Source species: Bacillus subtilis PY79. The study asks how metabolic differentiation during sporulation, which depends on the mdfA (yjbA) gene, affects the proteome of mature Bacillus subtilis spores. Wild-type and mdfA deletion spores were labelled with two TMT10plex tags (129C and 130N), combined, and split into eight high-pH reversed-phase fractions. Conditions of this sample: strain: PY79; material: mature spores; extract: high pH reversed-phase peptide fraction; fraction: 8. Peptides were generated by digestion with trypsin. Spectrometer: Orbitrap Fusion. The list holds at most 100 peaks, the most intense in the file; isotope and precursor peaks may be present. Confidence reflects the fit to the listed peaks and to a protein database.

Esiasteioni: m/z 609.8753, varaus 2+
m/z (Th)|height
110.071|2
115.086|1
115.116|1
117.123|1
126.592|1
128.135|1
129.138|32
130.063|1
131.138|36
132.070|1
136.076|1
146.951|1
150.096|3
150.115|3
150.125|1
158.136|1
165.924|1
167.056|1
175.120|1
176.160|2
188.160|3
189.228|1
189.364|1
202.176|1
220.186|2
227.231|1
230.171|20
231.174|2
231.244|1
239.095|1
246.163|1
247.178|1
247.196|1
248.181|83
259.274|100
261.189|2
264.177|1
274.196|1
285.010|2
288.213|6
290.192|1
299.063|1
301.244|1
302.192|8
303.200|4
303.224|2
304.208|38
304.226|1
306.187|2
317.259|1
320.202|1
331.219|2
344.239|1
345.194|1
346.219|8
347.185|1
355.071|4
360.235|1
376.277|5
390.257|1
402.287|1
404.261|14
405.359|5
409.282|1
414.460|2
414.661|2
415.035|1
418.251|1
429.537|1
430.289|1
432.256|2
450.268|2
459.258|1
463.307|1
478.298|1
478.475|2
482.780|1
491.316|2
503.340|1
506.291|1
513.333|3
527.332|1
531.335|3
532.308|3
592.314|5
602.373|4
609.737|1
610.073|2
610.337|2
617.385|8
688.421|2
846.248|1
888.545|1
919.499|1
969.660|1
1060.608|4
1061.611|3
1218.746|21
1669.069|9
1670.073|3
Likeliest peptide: (+229.16)-TSLAPGSK(+229.16) - 0.90
Chemical formula: C48[13C]8H97N11[15N]2O16
Calculated mass: 1217.7385 Da
Precursor error: -2.0 ppm
Backbone bonds with an ion: 6 of 7
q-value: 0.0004
Measured neutral mass: 1217.736 Da
Residues whose order the peaks leave open: P5-G6
Fragment assignments: [(128.135, "reporter"), (129.138, "reporter"), (131.138, "reporter"), (230.171, "whole tag"), (231.174, "whole tag iso1"), (303.224, "a1"), (331.219, "b1"), (376.277, "y1"), (390.257, "a2"), (418.251, "b2"), (463.307, "y2"), (503.340, "a3"), (531.335, "b3"), (602.373, "b4"), (617.385, "y4"), (688.421, "y5"), (888.545, "y7"), (1218.746, "prec")]